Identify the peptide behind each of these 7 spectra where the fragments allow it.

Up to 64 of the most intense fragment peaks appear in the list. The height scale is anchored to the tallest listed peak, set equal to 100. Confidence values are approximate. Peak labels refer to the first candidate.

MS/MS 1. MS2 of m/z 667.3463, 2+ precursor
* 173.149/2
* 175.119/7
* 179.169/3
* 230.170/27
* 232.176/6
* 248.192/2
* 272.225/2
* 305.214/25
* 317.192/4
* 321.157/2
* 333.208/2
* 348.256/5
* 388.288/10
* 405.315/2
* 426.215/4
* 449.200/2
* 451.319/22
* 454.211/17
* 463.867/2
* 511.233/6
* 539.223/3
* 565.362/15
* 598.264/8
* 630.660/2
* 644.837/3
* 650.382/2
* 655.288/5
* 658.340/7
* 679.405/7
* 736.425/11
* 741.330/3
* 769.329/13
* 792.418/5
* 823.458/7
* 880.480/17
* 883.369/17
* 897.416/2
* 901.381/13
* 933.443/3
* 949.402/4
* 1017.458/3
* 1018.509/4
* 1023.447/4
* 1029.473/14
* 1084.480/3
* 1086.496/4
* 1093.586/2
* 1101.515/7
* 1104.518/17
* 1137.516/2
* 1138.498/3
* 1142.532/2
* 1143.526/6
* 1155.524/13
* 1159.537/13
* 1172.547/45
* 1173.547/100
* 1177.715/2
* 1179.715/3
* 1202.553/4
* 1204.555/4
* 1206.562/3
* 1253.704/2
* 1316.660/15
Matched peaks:
| m/z | ion |
|---|---|
| 305.214 | intact tag |
| 426.215 | a(1) |
| 451.319 | y(1) |
| 454.211 | b(1) |
| 511.233 | b(2) |
| 565.362 | y(2) |
| 598.264 | b(3) |
| 655.288 | b(4) |
| 658.340 | parent-H2O^2 |
| 679.405 | y(3) |
| 736.425 | y(4) |
| 741.330 | a(5) |
| 769.329 | b(5) |
| 823.458 | y(5) |
| 880.480 | y(6) |
| 883.369 | b(6) |
Matches:
- [+304.2071]-C[+45.9877]GSGNNK[+304.2071] (confidence 0.90)
From protein: 26S proteasome non-ATPase regulatory subunit 1 (Psmd1, Q3TXS7); Protein's organism: Mus musculus

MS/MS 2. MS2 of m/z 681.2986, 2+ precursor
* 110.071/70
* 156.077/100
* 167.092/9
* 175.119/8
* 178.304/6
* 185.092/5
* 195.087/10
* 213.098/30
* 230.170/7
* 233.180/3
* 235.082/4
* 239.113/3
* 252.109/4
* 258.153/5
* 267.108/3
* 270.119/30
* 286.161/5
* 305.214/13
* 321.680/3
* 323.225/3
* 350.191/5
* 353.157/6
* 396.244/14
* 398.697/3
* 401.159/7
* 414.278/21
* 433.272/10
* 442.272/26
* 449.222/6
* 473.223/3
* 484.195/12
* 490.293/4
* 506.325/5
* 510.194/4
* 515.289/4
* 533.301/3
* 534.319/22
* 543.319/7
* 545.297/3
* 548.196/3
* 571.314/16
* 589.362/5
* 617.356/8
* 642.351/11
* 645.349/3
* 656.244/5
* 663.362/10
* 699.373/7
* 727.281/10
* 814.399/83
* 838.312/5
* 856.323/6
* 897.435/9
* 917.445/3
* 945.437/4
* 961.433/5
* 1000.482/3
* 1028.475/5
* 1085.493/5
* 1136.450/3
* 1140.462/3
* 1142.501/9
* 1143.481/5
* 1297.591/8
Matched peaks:
| m/z | ion |
|---|---|
| 110.071 | imm. H |
| 156.077 | y(1) |
| 195.087 | y(2)-H2O |
| 213.098 | y(2) |
| 252.109 | y(3)-H2O |
| 270.119 | y(3) |
| 305.214 | intact tag |
| 398.697 | b(5)-H2O^2 |
| 401.159 | y(4) |
| 414.278 | a(1) |
| 442.272 | b(1) |
| 484.195 | y(5)-CH4SO |
| 543.319 | a(2) |
| 548.196 | y(5) |
| 571.314 | b(2) |
| 642.351 | b(3) |
| 656.244 | y(7)-CH4SO |
| 699.373 | b(4) |
| 727.281 | y(8)-CH4SO |
| 814.399 | b(5) |
| 856.323 | y(9)-CH4SO |
| 897.435 | b(6)-CH4SO |
| 961.433 | b(6) |
| 1028.475 | b(7)-CH4SO |
| 1085.493 | b(8)-CH4SO |
Matches:
- (tmtpro)-HEAGDM(ox)MGGH (confidence 0.65)
- (tmtpro)-HEAGDMM(ox)GGH (confidence 0.35)
Localization is not certain.
From protein: Cathepsin B (Ctsb, P10605); Protein's organism: Mus musculus

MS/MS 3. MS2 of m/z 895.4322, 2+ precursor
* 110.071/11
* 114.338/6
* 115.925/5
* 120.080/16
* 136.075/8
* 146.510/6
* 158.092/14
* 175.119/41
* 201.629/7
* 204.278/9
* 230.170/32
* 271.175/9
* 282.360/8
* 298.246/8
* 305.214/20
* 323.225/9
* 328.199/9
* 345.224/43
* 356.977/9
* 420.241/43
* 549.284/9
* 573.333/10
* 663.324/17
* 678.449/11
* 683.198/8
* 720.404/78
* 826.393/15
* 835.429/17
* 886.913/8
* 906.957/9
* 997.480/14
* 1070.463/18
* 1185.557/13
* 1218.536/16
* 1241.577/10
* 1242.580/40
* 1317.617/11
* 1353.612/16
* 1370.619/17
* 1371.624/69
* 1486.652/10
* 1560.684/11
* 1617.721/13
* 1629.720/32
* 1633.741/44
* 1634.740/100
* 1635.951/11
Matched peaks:
| m/z | ion |
|---|---|
| 120.080 | imm. F |
| 136.075 | imm. Y |
| 158.092 | y(1)-NH3 |
| 175.119 | y(1) |
| 271.175 | y(2)-NH3 |
| 305.214 | intact tag |
| 328.199 | y(3)-NH3 |
| 345.224 | y(3) |
| 420.241 | b(1) |
| 549.284 | b(2) |
| 573.333 | y(5) |
| 663.324 | b(4) |
| 720.404 | y(6) |
| 826.393 | b(5) |
| 835.429 | y(7) |
| 886.913 | parent-NH3^2 |
| 1070.463 | b(7) |
| 1241.577 | y(11) |
| 1370.619 | y(12) |
Matches:
- (tmtpro)-DQ(deam)GGYEDFVEGLR (confidence 0.98)
Modifications: a TMTpro tag on the N-terminus and deamidation on Q2; From protein: Myosin light chain 1/3, skeletal muscle isoform (Myl1, P05977); Protein's organism: Mus musculus; Residues whose order the peaks leave open: V9-E10, G11-L12

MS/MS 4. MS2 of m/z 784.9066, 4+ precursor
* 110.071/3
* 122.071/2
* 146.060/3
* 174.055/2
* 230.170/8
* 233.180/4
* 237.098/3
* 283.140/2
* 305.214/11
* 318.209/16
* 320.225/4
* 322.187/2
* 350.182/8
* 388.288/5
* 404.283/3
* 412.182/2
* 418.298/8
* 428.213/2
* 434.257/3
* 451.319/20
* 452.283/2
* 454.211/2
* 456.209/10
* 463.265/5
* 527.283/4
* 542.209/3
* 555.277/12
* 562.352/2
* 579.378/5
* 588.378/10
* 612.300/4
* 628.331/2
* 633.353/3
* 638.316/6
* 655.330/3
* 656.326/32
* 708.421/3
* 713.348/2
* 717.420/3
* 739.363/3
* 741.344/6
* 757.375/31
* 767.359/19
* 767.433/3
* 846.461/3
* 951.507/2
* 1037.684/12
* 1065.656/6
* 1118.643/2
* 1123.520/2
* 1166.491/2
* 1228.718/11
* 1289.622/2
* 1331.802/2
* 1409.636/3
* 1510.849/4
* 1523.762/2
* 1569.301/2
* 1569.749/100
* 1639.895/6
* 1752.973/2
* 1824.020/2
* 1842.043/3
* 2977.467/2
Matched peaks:
| m/z | ion |
|---|---|
| 110.071 | imm. H |
| 305.214 | intact tag |
| 434.257 | b(1) |
| 451.319 | y(1) |
| 588.378 | y(2) |
| 633.353 | b(3) |
| 717.420 | y(3) |
| 846.461 | y(4) |
| 1065.656 | b(4) |
| 1123.520 | y(6) |
| 1228.718 | b(5) |
| 1510.849 | b(8) |
| 1639.895 | b(9) |
| 1752.973 | b(10) |
| 1824.020 | b(11) |
Matches:
- [+304.2071]-EAQK[+304.2071]YPNAELAW[+3.9949]C[+45.9877]QEEHK[+304.2071] (confidence 0.40)
- another sequence or form (confidence 0.60)

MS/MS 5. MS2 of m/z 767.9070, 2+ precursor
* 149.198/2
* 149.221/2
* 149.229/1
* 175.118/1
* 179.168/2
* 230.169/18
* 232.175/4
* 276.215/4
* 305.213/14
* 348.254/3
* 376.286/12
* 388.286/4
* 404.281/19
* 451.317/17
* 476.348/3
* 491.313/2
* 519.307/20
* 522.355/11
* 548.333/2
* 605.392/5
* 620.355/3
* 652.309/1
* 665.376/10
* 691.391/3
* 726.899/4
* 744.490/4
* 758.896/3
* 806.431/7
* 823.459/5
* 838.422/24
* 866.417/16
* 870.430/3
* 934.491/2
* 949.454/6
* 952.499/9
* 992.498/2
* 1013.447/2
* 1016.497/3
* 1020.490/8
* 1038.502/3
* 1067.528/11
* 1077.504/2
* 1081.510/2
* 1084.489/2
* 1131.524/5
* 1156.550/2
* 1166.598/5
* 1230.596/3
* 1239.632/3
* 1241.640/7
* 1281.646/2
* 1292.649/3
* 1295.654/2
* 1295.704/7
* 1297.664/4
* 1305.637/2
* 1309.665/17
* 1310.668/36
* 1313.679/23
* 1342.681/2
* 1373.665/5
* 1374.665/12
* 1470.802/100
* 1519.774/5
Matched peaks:
| m/z | ion |
|---|---|
| 305.213 | intact tag |
| 376.286 | a(1) |
| 404.281 | b(1) |
| 451.317 | y(1) |
| 491.313 | a(2) |
| 519.307 | b(2) |
| 522.355 | y(2) |
| 605.392 | y(3)-CH4SO |
| 620.355 | a(3) |
| 758.896 | parent-H2O^2 |
| 823.459 | y(4)-CH4SO |
| 838.422 | a(4) |
| 866.417 | b(4) |
| 870.430 | y(4)-NH3 |
| 949.454 | b(5)-CH4SO |
| 952.499 | y(5)-CH4SO |
| 1013.447 | b(5) |
| 1016.497 | y(5) |
| 1020.490 | b(6)-CH4SO |
| 1067.528 | y(6)-CH4SO |
| 1084.489 | b(6) |
| 1131.524 | y(6) |
Matches:
- (tmtpro)-VDEW(diox)M(ox)AK(tmtpro) (confidence 0.90)
Modifications: a TMTpro tag on the N-terminus, dioxidation on W4, oxidation on M5 and a TMTpro tag on K7; From protein: ERI1 exoribonuclease 3 (Eri3, Q8C460); Protein's organism: Mus musculus; Residues whose order the peaks leave open: E3-W4

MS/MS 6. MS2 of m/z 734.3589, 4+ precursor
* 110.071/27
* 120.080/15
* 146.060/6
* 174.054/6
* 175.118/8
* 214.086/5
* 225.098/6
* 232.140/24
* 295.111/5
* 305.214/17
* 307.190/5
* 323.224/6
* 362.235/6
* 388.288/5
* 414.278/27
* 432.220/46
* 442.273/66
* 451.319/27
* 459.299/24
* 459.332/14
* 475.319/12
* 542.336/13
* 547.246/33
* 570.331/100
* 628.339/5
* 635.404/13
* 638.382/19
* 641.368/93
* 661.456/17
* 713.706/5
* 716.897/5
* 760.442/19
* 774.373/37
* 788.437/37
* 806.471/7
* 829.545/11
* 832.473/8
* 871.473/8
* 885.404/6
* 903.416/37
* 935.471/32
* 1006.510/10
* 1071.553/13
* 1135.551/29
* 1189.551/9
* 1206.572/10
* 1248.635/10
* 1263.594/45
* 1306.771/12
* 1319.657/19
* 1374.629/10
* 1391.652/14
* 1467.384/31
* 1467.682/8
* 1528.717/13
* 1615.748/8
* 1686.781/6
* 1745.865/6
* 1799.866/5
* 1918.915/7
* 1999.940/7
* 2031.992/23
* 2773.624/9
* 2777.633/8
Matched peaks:
| m/z | ion |
|---|---|
| 110.071 | imm. H |
| 120.080 | imm. F |
| 175.118 | y(1) |
| 225.098 | SH internal |
| 232.140 | y(2) |
| 295.111 | FM(ox) internal |
| 305.214 | intact tag |
| 414.278 | a(1) |
| 432.220 | y(4) |
| 442.273 | b(1) |
| 542.336 | a(2) |
| 547.246 | y(5) |
| 570.331 | b(2) |
| 641.368 | b(3) |
| 760.442 | a(4) |
| 774.373 | y(7) |
| 788.437 | b(4) |
| 871.473 | b(5)-CH4SO |
| 885.404 | y(8)-H2O |
| 903.416 | y(8) |
| 935.471 | b(5) |
| 1006.510 | b(6) |
| 1071.553 | b(7)-CH4SO |
| 1135.551 | b(7) |
| 1189.551 | y(10)-NH3 |
| 1206.572 | y(10) |
| 1248.635 | b(8) |
| 1263.594 | y(11) |
| 1374.629 | y(12)-NH3 |
| 1391.652 | y(12) |
| 1528.717 | y(13) |
| 1615.748 | y(14) |
| 1686.781 | y(15) |
| 1799.866 | y(16) |
| 1918.915 | b(14) |
| 1999.940 | y(18) |
| 2031.992 | b(15) |
Matches:
- (tmtpro)-HQAFM(ox)AELASHQGW(kyn)LENIDAEGR (confidence 0.90)
Modifications: a TMTpro tag on the N-terminus, oxidation on M5 and oxidation to kynurenine on W14; From protein: Spectrin beta chain, erythrocytic (Sptb, P15508); Protein's organism: Mus musculus; Residues whose order the peaks leave open: N17-I18, A20-E21

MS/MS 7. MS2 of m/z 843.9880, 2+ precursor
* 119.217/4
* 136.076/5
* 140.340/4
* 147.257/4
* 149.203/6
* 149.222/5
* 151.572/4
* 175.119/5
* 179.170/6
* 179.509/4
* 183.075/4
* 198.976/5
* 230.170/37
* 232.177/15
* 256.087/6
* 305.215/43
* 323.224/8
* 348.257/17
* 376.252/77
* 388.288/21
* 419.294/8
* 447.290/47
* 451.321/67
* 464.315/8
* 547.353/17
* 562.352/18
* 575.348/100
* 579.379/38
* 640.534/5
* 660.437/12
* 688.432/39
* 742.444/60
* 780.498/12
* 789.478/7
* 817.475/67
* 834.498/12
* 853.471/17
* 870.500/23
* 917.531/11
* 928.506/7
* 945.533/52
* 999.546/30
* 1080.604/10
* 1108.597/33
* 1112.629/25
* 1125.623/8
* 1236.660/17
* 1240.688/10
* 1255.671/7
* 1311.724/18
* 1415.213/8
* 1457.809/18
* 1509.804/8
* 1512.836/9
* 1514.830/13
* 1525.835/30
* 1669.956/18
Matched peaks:
| m/z | ion |
|---|---|
| 136.076 | imm. Y |
| 305.215 | intact tag |
| 348.257 | a(1) |
| 376.252 | b(1) |
| 419.294 | a(2) |
| 447.290 | b(2) |
| 451.321 | y(1) |
| 547.353 | a(3) |
| 562.352 | y(2)-NH3 |
| 575.348 | b(3) |
| 579.379 | y(2) |
| 660.437 | a(4) |
| 688.432 | b(4) |
| 742.444 | y(3) |
| 789.478 | a(5) |
| 817.475 | b(5) |
| 853.471 | y(4)-NH3 |
| 870.500 | y(4) |
| 928.506 | b(6)-NH3 |
| 945.533 | b(6) |
| 999.546 | y(5) |
| 1080.604 | a(7) |
| 1108.597 | b(7) |
| 1112.629 | y(6) |
| 1236.660 | b(8) |
| 1240.688 | y(7) |
| 1311.724 | y(8) |
Matches:
- (tmtpro)-AAQLEQYQK(tmtpro) (confidence 0.99)
Modifications: a TMTpro tag on the N-terminus and a TMTpro tag on K9; Termini: one end was not made by the enzyme; Residues whose order the peaks leave open: none

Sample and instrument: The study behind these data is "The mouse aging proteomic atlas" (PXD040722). Species sampled: Mus musculus. The enzyme used for digestion was trypsin. Note that the instrument was Orbitrap Fusion Lumos.